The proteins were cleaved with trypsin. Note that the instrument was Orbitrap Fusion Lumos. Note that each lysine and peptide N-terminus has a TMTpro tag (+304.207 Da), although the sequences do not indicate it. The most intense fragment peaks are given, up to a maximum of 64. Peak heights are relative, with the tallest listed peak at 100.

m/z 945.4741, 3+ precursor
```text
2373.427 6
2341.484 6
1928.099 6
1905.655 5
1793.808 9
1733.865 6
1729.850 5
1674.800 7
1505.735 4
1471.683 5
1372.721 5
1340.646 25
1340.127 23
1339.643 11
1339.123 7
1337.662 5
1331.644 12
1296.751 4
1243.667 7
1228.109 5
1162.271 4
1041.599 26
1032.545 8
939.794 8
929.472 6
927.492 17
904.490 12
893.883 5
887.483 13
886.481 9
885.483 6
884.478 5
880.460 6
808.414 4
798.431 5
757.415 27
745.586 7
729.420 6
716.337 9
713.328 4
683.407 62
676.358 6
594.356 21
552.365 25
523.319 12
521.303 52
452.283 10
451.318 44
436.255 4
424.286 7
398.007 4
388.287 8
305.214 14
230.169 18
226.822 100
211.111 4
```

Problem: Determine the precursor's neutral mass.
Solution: 2833.400 Da; that is (m/z − 1.00728) times 3.

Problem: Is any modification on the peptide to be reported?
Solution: Yes, it has deamidation on N13.

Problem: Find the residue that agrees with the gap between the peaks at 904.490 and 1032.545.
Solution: The step is 128.055; glutamine (Q) has residue mass 128.059 and matches it.

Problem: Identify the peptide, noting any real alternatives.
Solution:
1) FAAYFQQGNMESN(deam)GKYVDR, firm

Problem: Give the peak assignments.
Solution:
y(6)+ 1041.599
y(6)++ 521.303
y(8)+ +SN(deam) 1243.667
y(9)+ +E 1372.721
y(12)+ +GNM 1674.800
b(1)+ +F 452.283
b(2)+ +A 523.319
b(3)+ +A 594.356
b(4)+ +Y 757.415
b(5)+ +F 904.490
b(6)+ +Q 1032.545
b(9)+ +QGN 1331.644
b(13)+ 1793.808
b(5)-H2O+ 886.481
a(1)+ 424.286
a(4)+ 729.420
precursor-NH3+++ 939.794
intact tag 305.214